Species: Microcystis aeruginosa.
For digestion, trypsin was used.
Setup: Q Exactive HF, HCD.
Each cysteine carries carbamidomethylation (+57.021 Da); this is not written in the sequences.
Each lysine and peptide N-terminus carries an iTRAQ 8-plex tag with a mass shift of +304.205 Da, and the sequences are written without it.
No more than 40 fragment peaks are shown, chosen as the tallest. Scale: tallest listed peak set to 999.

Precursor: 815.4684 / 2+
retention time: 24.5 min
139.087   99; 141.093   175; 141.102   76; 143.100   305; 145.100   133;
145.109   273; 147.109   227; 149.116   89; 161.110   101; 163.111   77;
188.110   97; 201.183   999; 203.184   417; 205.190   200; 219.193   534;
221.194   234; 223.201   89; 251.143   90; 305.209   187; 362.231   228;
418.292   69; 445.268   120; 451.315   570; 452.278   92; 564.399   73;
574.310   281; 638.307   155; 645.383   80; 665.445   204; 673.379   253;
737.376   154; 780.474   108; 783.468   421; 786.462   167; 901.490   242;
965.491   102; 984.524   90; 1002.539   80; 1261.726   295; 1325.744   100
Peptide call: GM(+15.99)EVIDTIK (confidence 99%)
Modified residues: oxidation on M2; Formula: C57[13C]14H124N16[15N]2O22S; Precursor error: -2.8 ppm; Bonds covered: 7 of 8; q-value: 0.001; Order taken from the database: M2-E3
Explained peaks:
451.32 → y1+ +K
564.40 → y2+ +I
665.45 → y3+ +T
780.47 → y4+ +D
362.23 → b1+ +G
638.31 → b3+ +M(+15.99)E
737.38 → b4+ +V
965.49 → b6+ +ID
445.27 → b2-CH4SO+
574.31 → b3-CH4SO+
673.38 → b4-CH4SO+
786.46 → b5-CH4SO+
901.49 → b6-CH4SO+
1002.54 → b7-CH4SO+
783.47 → precursor-CH4SO++
305.21 → tag ion